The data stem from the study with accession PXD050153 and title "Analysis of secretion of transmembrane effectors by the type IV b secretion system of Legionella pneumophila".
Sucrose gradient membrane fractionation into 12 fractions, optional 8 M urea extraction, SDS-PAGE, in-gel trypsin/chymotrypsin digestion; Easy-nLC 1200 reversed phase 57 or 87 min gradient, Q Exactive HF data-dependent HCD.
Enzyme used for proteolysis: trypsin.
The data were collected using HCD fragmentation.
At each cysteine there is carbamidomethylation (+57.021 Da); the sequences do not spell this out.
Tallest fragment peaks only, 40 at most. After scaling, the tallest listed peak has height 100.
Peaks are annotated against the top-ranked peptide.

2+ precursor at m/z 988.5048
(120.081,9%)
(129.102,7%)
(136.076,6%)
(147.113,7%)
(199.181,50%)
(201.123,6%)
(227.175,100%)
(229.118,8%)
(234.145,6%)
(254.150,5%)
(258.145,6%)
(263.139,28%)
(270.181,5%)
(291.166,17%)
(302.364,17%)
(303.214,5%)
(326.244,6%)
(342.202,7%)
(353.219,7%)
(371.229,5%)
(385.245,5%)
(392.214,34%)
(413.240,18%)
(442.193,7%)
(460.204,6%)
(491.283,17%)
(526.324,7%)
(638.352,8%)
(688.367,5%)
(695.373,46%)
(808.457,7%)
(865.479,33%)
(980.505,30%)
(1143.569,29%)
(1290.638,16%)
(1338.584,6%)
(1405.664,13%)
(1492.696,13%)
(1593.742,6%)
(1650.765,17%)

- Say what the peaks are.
  y1: 147.113
y2: 234.145
y3: 291.166
y4: 392.214
y5: 491.283
y6: 638.352
y7: 695.373
y8: 808.457
y9: 865.479
y10: 980.505
y11: 1143.569
y12: 1290.638
y13: 1405.664
y14: 1492.696
y15: 1593.742
y16: 1650.765
b2: 227.175
b3: 326.244
y1-H2O: 129.102
a2: 199.181
internal-VT: 201.123
internal-VGT: 258.145
internal-LVG: 270.181
internal-LVGT: 371.229
immonium F: 120.081
immonium Y: 136.076

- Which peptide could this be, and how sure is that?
  1. ILVGTSDFYDGIGFVTGSK: firm, 99%

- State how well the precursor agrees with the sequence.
  The calculated value is m/z 988.5042, and the resulting error is +0.6 ppm.

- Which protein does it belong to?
  Major outer membrane protein (lpg2961, Q5ZRC1), residues 204 to 222.

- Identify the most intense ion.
  It is b2 at m/z 227.175: the first 2 residues (IL), charge 1+.